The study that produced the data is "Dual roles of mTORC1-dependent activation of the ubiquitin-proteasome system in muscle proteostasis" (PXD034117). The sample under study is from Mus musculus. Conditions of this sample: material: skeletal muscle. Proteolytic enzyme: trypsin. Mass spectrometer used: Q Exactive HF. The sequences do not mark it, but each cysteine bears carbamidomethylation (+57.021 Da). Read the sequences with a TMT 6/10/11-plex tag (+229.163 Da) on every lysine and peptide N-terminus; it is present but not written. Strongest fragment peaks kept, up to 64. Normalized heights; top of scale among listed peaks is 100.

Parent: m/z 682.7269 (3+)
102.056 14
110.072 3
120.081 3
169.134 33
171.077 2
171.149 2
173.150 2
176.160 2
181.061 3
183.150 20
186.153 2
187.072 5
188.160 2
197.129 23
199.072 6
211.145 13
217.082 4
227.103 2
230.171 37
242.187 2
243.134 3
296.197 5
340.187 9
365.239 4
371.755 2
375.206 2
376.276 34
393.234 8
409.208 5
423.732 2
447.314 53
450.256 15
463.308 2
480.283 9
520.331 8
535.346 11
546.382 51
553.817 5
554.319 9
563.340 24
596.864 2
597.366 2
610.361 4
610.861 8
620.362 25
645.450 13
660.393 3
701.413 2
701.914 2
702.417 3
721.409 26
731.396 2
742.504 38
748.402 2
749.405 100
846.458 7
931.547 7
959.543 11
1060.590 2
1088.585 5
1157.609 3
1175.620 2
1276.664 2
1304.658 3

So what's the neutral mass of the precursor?
First m/z − 1.00728, then × 3: 2045.159 Da.

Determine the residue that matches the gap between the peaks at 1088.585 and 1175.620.
The distance between the peaks is 87.035, which fits the residue mass of serine (S), 87.032.

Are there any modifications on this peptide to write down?
Modifications to report: none.

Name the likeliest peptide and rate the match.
{"YGIGEPLESEPVVAK": 0.99}

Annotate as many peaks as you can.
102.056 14 E immonium
110.072 3 unknown
120.081 3 unknown
169.134 33 internal PV-CO
171.077 2 unknown
171.149 2 unknown
173.150 2 unknown
176.160 2 unknown
181.061 3 unknown
183.150 20 internal PL-CO
186.153 2 unknown
187.072 5 internal GE
188.160 2 unknown
197.129 23 internal PV
199.072 6 internal ES-H2O
211.145 13 internal PL
217.082 4 internal ES
227.103 2 internal EP
230.171 37 tag ion
242.187 2 unknown
243.134 3 internal LE
296.197 5 internal PVV
340.187 9 internal EPL
365.239 4 a1
371.755 2 y5++
375.206 2 unknown
376.276 34 y1
393.234 8 b1
409.208 5 unknown
423.732 2 unknown
447.314 53 y2
450.256 15 b2
463.308 2 unknown
480.283 9 unknown
520.331 8 unknown
535.346 11 a3
546.382 51 y3
553.817 5 unknown
554.319 9 unknown
563.340 24 b3
596.864 2 unknown
597.366 2 unknown
610.361 4 unknown
610.861 8 unknown
620.362 25 b4
645.450 13 y4
660.393 3 unknown
701.413 2 unknown
701.914 2 unknown
702.417 3 unknown
721.409 26 a5
731.396 2 b5-H2O
742.504 38 y5
748.402 2 unknown
749.405 100 b5
846.458 7 b6
931.547 7 a7
959.543 11 b7
1060.590 2 a8
1088.585 5 b8
1157.609 3 b9-H2O
1175.620 2 b9
1276.664 2 a10
1304.658 3 b10

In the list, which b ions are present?
b1, b2, b3, b4, b5, b6, b7, b8, b9 and b10.

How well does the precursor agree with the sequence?
The theoretical value, m/z 682.7223, yields a relative error of +6.7 ppm.

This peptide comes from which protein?
Titin (Ttn, A2ASS6), residues 28835 to 28849.